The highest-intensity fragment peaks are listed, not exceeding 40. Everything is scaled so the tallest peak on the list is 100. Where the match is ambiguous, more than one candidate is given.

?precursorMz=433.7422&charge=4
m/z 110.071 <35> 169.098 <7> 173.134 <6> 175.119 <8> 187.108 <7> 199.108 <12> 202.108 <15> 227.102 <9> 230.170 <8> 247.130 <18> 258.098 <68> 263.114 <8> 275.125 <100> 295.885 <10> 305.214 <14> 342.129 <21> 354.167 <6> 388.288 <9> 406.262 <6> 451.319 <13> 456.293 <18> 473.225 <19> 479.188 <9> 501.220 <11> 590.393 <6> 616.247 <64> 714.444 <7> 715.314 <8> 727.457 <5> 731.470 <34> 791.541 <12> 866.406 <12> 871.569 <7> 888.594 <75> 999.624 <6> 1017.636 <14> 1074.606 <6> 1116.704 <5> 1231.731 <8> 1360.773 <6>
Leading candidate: HHPEDVEPALRK[TMTpro] (99%)
Mods: a TMTpro tag on K12 | Chemical formula: C70[13C]7H123N21[15N]2O22 | Theoretical neutral mass: 1730.9389 Da | Matched intensity: 68% | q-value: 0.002 | Precursor neutral mass: 1730.940 Da | Order not fixed by the main ion series: A9-R11
Ion assignments: 110.07 -> imm H; 169.10 -> internal-PA; 199.11 -> internal-PE-CO; 227.10 -> internal-PE; 247.13 -> a2+; 275.13 -> b2+; 305.21 -> cleaved tag; 342.13 -> internal-PED; 354.17 -> b3-H2O+; 451.32 -> y1+; 473.23 -> a4+; 479.19 -> internal-HPED; 501.22 -> b4+; 590.39 -> y2-NH3+; 616.25 -> b5+; 715.31 -> b6+; 791.54 -> y4+; 871.57 -> y5-NH3+; 888.59 -> y5+; 999.62 -> y6-H2O+; 1017.64 -> y6+; 1116.70 -> y7+; 1231.73 -> y8+; 1360.77 -> y9+

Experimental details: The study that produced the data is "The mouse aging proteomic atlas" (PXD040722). The specimen is from Mus musculus. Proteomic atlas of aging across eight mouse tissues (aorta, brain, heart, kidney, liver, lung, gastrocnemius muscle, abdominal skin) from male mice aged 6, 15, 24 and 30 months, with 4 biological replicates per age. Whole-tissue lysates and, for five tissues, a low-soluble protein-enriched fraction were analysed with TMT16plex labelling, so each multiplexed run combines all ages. Proteins were digested with trypsin. The data come from Orbitrap Fusion Lumos.